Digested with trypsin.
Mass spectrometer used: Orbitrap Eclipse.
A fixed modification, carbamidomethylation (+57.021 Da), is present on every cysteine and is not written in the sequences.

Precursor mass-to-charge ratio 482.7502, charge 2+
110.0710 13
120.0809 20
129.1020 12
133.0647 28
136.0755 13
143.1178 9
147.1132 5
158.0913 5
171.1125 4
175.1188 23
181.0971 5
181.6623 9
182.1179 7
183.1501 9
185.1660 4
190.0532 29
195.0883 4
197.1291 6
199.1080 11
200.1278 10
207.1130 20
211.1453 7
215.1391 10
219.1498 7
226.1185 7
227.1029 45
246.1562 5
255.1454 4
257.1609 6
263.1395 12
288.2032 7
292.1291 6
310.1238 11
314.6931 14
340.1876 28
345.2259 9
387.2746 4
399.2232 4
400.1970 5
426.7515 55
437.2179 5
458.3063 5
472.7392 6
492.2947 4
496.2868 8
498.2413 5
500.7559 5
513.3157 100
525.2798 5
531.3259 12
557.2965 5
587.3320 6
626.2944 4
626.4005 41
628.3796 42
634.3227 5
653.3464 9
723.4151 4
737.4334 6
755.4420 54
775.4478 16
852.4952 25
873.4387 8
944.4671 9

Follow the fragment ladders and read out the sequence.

In neutral form, the 2+ precursor at m/z 482.7502 has a mass of 963.486 Da.

y series, C-terminal end first, starting from the mass of water plus a proton (19.018):
y1 175.1188: +156.1010 = R
y2 288.2032: +113.0844 = L/I
y3 387.2746: +99.0714 = V
y5 531.3259: +144.0513 = a gap that may be G + S (this step gives no order)
y6 628.3796: +97.0537 = P
y7 775.4478: +147.0682 = F
Taking the last y ion from MH+ leaves 189.05 = M(+15.99) with the terminal +42.01

So far the sequence reads [+42.0106]-M[+15.9949]FP[144.0513 Da]VLR, with masses in place of the unread parts. L is written for L/I.

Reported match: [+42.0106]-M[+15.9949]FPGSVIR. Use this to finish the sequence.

144.0513: GS, 144.053 by calculation
Total: 963.485 Da calculated, 963.486 Da from the precursor.

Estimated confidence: 99%
Assigned peaks: immonium F at 120.0809, y1-NH3 at 158.0913, y1 at 175.1188, b1 at 190.0532, y5-H2O²⁺ at 257.1609, y2 at 288.2032, y6²⁺ at 314.6931, y3 at 387.2746, y5-H2O at 513.3157, y5 at 531.3259, y6 at 628.3796, y7 at 775.4478
Looks chimeric with: LPEIPQLR (2+), giving b2 at 211.1453, b3 at 340.1876, y5 at 626.4005, y6 at 755.4420, y7 at 852.4952